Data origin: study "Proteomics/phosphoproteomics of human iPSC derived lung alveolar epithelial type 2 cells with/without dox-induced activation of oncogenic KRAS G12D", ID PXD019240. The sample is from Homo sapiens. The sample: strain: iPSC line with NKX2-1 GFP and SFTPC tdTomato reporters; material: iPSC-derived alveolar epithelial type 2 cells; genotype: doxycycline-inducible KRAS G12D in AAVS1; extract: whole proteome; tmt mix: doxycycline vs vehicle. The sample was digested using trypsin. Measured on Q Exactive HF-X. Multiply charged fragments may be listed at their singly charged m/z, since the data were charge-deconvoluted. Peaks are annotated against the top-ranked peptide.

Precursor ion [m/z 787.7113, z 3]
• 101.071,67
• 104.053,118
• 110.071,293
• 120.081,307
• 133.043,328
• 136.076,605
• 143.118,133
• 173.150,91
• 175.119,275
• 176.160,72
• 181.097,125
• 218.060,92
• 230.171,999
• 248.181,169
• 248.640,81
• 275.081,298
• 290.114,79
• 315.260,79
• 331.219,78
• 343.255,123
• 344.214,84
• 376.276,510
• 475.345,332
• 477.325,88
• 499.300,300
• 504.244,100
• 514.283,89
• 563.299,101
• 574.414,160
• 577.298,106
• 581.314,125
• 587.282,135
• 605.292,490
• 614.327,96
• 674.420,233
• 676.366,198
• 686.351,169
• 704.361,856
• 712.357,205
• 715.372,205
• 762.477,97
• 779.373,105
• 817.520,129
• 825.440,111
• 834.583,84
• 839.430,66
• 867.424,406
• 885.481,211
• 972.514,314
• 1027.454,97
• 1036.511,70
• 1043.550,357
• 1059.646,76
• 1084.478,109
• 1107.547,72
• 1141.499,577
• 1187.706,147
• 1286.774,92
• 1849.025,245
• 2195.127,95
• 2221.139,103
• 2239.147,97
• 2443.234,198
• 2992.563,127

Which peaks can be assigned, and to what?
m/z 175.119: y1
m/z 563.299: y4
m/z 779.373: y6
m/z 1036.511: y9
m/z 1107.547: y10
m/z 344.214: b1
m/z 504.244: b2
m/z 605.292: b3
m/z 704.361: b4
m/z 867.424: b5
m/z 1027.454: b6
m/z 1084.478: b7
m/z 1141.499: b8
m/z 499.300: y4-CH4SO
m/z 614.327: y5-CH4SO
m/z 715.372: y6-CH4SO
m/z 885.481: y8-CH4SO
m/z 972.514: y9-CH4SO
m/z 1043.550: y10-CH4SO
m/z 587.282: b3-H2O
m/z 686.351: b4-H2O
m/z 577.298: a3
m/z 676.366: a4
m/z 839.430: a5
m/z 275.081: C[+57.0215]GG internal
m/z 101.071: immonium Q
m/z 104.053: immonium M
m/z 133.043: immonium C(cam)
m/z 136.076: immonium Y
m/z 230.171: tag ion

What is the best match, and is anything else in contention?
[+229.1629]-NC[+57.0215]TVYC[+57.0215]GGIASGLTDQLM[+15.9949]R (secure, 99%)